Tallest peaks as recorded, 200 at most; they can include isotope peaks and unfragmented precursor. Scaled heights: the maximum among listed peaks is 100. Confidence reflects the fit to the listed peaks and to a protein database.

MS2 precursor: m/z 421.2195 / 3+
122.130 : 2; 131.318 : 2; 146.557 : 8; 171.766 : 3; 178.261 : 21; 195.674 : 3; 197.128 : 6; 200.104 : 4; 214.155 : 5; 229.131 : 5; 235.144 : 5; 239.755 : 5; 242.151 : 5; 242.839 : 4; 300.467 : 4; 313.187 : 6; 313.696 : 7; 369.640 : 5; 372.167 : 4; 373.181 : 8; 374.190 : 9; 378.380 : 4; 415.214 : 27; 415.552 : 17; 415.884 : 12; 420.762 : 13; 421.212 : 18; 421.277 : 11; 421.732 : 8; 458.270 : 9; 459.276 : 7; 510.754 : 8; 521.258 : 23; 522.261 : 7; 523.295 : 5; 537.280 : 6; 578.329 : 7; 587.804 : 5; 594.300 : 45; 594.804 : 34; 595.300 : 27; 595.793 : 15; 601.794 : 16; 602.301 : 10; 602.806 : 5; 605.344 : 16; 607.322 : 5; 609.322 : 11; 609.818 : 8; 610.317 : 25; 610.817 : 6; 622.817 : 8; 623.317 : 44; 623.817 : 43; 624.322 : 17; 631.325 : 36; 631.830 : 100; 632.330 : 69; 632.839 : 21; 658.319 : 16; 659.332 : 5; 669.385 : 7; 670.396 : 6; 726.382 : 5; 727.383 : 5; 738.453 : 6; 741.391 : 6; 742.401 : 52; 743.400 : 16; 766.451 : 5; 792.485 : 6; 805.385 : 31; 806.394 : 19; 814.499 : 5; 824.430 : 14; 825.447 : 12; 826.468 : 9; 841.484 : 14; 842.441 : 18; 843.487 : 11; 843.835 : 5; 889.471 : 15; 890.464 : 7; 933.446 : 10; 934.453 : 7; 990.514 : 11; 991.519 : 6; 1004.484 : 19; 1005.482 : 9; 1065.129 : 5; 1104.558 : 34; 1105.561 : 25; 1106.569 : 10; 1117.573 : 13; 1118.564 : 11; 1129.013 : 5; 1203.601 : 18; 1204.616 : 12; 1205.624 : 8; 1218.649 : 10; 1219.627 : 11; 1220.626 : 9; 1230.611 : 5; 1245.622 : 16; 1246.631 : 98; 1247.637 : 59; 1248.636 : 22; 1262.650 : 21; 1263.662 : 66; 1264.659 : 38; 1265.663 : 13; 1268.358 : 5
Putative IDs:
1) QLAQFHFTNR [0.99]
Elemental formula: C57H84N18O15
Precursor error: +0.3 ppm
Explained intensity: 28%
Bonds covered: 9 of 9
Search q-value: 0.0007
From protein: Prostate tumor-overexpressed gene 1 protein (PTOV1, Q86YD1)
Protein positions: 161-170
Organism: Homo sapiens
Neutral mass: 1260.637 Da
Residues whose order the peaks leave open: none
Peak annotations:
m/z 200.104: AQ internal
m/z 214.155: a2
m/z 242.151: b2
m/z 313.187: b3
m/z 373.181: y3-NH3
m/z 374.190: z3
m/z 415.214: p-H2O^3
m/z 415.552: p-H2O^3 iso1
m/z 415.884: p-H2O^3 iso2
m/z 458.270: c4
m/z 510.754: y8^2
m/z 521.258: z4
m/z 522.261: z4 iso1
m/z 537.280: y4
m/z 631.325: p^2
m/z 658.319: z5
m/z 741.391: c6-H
m/z 742.401: c6
m/z 743.400: c6 iso1
m/z 805.385: z6
m/z 806.394: z6+H
m/z 889.471: c7
m/z 933.446: z7
m/z 934.453: z7+H
m/z 990.514: c8
m/z 991.519: c8 iso1
m/z 1004.484: z8
m/z 1005.482: z8 iso1
m/z 1104.558: c9
m/z 1105.561: c9 iso1
m/z 1106.569: c9 iso2
m/z 1117.573: z9

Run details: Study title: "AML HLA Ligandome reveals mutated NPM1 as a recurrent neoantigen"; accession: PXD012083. Organism of origin: Homo sapiens. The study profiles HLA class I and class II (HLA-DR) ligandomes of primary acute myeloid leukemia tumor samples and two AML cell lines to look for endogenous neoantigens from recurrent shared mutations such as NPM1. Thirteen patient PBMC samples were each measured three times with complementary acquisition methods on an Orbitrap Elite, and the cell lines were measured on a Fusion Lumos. Sample conditions: clinical group: acute myeloid leukemia; extract: HLA-bound peptides (immunoprecipitation). Undigested sample; no protease applied. Tandem mass spectra were obtained by EThcD.